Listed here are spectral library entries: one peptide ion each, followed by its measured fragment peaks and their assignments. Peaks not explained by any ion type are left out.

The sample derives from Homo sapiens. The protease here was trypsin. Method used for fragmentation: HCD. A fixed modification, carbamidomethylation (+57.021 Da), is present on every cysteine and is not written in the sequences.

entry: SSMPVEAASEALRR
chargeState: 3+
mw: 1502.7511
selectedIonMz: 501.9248
147.077 4 (a2)
157.061 1 (b2-H2O)
169.134 8 (internal PV-CO)
175.071 5 (b2)
175.120 4 (y1)
197.129 4 (internal PV)
288.101 4 (b3-H2O)
326.171 2 (internal PVE)
400.223 19 (y11³⁺)
437.249 6 (y8²⁺)
443.903 2 (y12³⁺)
492.764 1 (y9-H2O²⁺)
515.345 1 (y4)
551.305 14 (y10²⁺)
590.825 2 (y11-H2O²⁺)
591.322 4 (y11-NH3²⁺)
599.832 100 (y11²⁺)
656.843 1 (y12-NH3²⁺)
665.352 16 (y12²⁺)
708.869 5 (y13²⁺)
714.389 2 (y6-NH3)
856.467 2 (y8-NH3)
873.494 1 (y8)
985.512 2 (y9-NH3)
1002.538 1 (y9)
//
Estimated probability: 0.99